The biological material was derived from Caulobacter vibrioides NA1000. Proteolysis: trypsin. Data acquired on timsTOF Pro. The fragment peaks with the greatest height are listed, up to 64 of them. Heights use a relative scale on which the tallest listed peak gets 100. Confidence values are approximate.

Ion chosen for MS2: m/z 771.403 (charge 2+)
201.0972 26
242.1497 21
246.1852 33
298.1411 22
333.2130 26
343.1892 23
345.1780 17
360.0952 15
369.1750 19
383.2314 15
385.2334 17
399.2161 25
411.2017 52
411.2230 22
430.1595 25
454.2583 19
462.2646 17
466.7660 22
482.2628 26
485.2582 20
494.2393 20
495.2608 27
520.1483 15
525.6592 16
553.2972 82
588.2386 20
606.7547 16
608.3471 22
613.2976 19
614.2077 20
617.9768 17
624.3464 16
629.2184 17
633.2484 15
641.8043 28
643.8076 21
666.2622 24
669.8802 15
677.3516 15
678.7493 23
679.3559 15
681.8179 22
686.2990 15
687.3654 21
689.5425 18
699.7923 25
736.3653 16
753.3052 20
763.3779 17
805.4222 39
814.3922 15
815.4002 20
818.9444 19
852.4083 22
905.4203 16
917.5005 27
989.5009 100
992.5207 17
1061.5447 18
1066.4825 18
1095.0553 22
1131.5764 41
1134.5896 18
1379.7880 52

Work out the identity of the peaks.
| m/z | ion |
|---|---|
| 805.4222 | y7 |
| 989.5009 | y9 +PS |
| 495.2608 | y9++ |
| 1131.5764 | y11 +AA |
| 687.3654 | y13++ +EI |
| 298.1411 | b3 +PAE |
| 411.2230 | b4 +I |
| 482.2628 | b5 +A |
| 553.2972 | b6 +A |
| 852.4083 | b9 +PSD |
| 383.2314 | a4 |

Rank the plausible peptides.
PAEIAAPSDPALYAR
P(correct): 99%

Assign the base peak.
m/z 989.5009, ion y9, the last 9 residues (PSDPALYAR), charge 1+.